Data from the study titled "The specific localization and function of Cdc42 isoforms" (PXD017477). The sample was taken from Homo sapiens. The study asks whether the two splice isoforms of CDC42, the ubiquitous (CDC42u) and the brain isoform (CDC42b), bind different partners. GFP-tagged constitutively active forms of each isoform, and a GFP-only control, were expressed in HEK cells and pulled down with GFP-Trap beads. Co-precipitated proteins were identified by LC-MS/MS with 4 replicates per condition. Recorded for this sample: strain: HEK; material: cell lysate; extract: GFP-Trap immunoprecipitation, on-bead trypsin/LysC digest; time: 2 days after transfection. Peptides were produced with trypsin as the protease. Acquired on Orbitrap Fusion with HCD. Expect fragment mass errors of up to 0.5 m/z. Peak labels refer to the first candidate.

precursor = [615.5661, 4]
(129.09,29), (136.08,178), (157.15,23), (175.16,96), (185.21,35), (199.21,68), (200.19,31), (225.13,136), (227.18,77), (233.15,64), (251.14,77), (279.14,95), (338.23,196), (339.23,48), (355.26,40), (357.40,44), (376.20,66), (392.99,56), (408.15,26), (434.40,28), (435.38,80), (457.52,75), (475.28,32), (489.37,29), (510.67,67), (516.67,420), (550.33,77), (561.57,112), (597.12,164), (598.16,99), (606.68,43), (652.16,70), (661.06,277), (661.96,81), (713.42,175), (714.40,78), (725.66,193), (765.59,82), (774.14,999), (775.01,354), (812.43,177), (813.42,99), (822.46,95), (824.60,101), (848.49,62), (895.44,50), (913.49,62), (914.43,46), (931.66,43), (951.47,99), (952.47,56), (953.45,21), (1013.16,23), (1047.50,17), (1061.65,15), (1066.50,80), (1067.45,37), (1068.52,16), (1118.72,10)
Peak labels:
Y immonium: 136.08
y1-H2O: 157.15
y1: 175.16
b2: 225.13
b3: 338.23
y13^3: 516.67
y9^2 or b10-H2O^2: 561.57
y10^2: 597.12
y11^2 or b12-H2O^2: 661.06
b6: 713.42
b6 iso1: 714.40
y12^2: 725.66
y13^2: 774.14
b7: 812.43
b7 iso1: 813.42
y14^2: 824.60
b8-H2O: 895.44
b8: 913.49
b8 iso1: 914.43
y16^2: 931.66
b17^2: 951.47
y17^2: 1013.16
Best candidate: SHLPYDVTPEQALSHPEVQRR
ID confidence: 99%
Not ruled out: nothing close
Modifications: none
Calculated mass: 2458.2353 Da
Mass error: -0.0 ppm
Share of listed intensity explained: 62%
Backbone bonds with an ion: 11 of 20
Protein match: Ras GTPase-activating-like protein IQGAP3 (IQGAP3, Q86VI3)
Protein positions: 1094-1114
Protein's organism: Homo sapiens
Measured neutral mass: 2458.235 Da